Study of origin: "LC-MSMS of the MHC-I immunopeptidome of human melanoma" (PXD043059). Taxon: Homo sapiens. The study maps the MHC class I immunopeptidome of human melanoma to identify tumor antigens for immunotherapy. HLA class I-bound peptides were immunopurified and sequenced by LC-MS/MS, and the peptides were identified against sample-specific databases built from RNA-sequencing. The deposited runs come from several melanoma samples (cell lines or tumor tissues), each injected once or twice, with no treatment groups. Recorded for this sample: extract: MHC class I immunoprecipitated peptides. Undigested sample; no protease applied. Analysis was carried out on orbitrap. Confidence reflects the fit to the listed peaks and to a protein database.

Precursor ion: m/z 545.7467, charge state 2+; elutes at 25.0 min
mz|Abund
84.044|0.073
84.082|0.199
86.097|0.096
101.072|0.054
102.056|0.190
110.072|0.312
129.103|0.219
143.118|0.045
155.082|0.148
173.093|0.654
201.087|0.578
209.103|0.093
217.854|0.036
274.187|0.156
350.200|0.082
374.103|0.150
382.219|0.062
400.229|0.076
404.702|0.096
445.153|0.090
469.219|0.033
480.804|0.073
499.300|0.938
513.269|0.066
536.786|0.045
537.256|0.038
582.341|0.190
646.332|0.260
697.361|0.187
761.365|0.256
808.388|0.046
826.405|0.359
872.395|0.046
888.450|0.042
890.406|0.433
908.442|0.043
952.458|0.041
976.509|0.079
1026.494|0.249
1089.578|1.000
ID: AEEDM[+15.9949]PQRV
Certainty: 99%
Other contenders: none
Mods: oxidation on M5 | Calculated mass: 1089.4761 Da | Precursor mass error: +2.5 ppm | Share of listed intensity explained: 58% | Bonds covered: 5 of 8 | Protein: Mediator of DNA damage checkpoint protein 1 (MDC1, Q14676) | Residues: 431-439 | Protein's organism: Homo sapiens | Neutral mass: 1089.479 Da
Matched peaks: 274.187 y2 | 499.300 y4 | 646.332 y5 | 761.365 y6 | 890.406 y7 | 201.087 b2 | 445.153 b4 | 582.341 y5-CH4SO | 697.361 y6-CH4SO | 826.405 y7-CH4SO | 872.395 y7-H2O | 173.093 a2 | 382.219 internal-PQR | 84.044 Imm-E-H2O | 101.072 Imm-Q | 102.056 Imm-E